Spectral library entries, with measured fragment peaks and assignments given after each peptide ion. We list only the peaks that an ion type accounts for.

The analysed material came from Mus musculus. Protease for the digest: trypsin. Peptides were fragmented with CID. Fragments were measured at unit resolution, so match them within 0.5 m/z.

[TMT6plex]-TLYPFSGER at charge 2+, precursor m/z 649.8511
331.13 113 "b1", 444.17 223 "b2", 578.07 35 "y5-NH3", 579.18 70 "a3", 607.28 598 "b3", 640.80 1000 "precursor-H2O^2", 692.14 428 "y6", 851.16 142 "b5",
855.14 235 "y7", 855.96 42 "y7 iso1", 938.19 112 "b6", 968.25 239 "y8", 995.27 43 "b7", 1124.32 357 "b8", 1125.49 76 "b8 iso1"
Estimated probability: 99%

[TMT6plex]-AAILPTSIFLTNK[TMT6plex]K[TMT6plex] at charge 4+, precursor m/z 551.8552
376.33 455 "y1", 377.37 46 "y1 iso1", 424.43 412 "y3^2", 433.36 127 "b7-H2O^2", 474.95 646 "y4^2", 485.29 71 "b3", 489.96 540 "b8-H2O^2", 499.00 240 "b8^2",
536.51 287 "y10^3", 572.61 339 "b9^2", 598.32 241 "b4", 599.32 49 "b4 iso1", 604.88 1000 "y6^2", 628.86 418 "b10^2", 661.42 86 "y7^2", 679.46 320 "b11^2",
704.98 37 "y8^2", 804.10 36 "y10^2"
Estimated probability: 99%

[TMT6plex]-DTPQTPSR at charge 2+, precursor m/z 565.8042
175.17 48 "y1", 342.24 207 "y3-NH3", 345.21 540 "b1", 359.26 109 "y3", 418.28 63 "a2", 443.21 45 "y4-NH3", 446.25 213 "b2", 447.25 17 "b2 iso1",
460.28 40 "y4", 556.92 1000 "precursor-H2O^2", 667.30 62 "y6-H2O", 668.23 25 "y6-H2O iso1", 671.18 150 "b4", 672.04 25 "b4 iso1", 685.25 313 "y6", 686.27 53 "y6 iso1",
772.25 466 "b5", 773.22 48 "b5 iso1", 786.41 757 "y7", 956.53 144 "b7"
Estimated probability: 99%